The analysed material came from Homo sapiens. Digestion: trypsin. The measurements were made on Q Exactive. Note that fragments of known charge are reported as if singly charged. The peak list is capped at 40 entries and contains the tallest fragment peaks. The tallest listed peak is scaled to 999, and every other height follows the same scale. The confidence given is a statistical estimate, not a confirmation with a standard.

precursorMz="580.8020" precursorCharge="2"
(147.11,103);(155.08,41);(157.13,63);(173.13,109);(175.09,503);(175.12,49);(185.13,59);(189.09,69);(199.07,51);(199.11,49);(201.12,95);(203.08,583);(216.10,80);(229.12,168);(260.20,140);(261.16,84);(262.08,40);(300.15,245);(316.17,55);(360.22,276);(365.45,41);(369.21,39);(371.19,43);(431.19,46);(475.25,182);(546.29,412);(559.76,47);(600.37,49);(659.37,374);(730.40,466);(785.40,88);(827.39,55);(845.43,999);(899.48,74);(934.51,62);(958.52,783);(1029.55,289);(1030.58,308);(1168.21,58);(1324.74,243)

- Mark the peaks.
  147.11: y(1), 261.16: y(2), 360.22: y(3), 730.40: y(6), 958.52: y(8), 1029.55: y(9), 203.08: b(2), 431.19: b(4), 175.09: a(2), 201.12: internal VE-28, 229.12: internal VE, 300.15: internal AVE, 371.19: internal QEL

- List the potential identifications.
  MAVEQELVNK
Match probability: 0.99
Alternatives: none